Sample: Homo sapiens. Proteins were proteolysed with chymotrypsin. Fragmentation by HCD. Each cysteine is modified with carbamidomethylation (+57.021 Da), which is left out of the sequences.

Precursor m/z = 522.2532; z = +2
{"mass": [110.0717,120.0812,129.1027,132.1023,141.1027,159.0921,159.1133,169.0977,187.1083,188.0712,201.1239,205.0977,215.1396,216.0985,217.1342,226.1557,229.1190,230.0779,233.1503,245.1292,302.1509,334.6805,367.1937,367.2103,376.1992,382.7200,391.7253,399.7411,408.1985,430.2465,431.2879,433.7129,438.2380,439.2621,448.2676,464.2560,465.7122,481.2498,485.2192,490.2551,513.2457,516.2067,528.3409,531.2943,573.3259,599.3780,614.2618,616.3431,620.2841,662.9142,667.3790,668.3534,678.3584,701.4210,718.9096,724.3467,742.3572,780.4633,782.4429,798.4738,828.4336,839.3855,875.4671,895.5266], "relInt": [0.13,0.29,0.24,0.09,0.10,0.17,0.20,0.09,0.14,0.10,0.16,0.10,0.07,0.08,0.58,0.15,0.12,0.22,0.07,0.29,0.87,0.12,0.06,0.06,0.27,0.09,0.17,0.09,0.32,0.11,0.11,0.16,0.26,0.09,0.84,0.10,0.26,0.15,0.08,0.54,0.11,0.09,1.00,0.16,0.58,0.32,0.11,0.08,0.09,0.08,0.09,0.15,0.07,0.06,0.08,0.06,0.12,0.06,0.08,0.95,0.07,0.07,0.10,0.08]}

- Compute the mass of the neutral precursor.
  The expression (m/z − 1.00728) × 2 evaluates to 1042.492 Da.

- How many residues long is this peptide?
  A total of 8 residues.

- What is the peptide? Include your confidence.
  LDM(ox)HTKPW
Confidence: confident

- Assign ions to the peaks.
  110.0717: Imm-H, 159.0921: Imm-W, 201.1239: a2+, 205.0977: y1+, 229.1190: b2+, 302.1509: y2+, 334.6805: y5++, 367.2103: int(HTK), 376.1992: y6-CH4SO++, 408.1985: y6++, 430.2465: y3+, 433.7129: y7-CH4SO++, 465.7122: y7++, 490.2551: parent-CH4SO++, 513.2457: parent-H2O++, 531.2943: y4+, 614.2618: b5+, 668.3534: y5+, 678.3584: b6-CH4SO+, 724.3467: b6-H2O+, 742.3572: b6+

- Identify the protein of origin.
  Betaine--homocysteine S-methyltransferase 1 (BHMT, Q93088), residues 335 to 342 (other genes whose proteins hold it: 1).

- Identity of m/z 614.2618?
  Identity of m/z 614.2618: b5+ - the first 5 residues (LDMHT), charge 1+.

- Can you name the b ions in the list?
  b2, b5 and b6.

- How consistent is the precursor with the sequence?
  +1.2 ppm, based on a calculated m/z of 522.2526.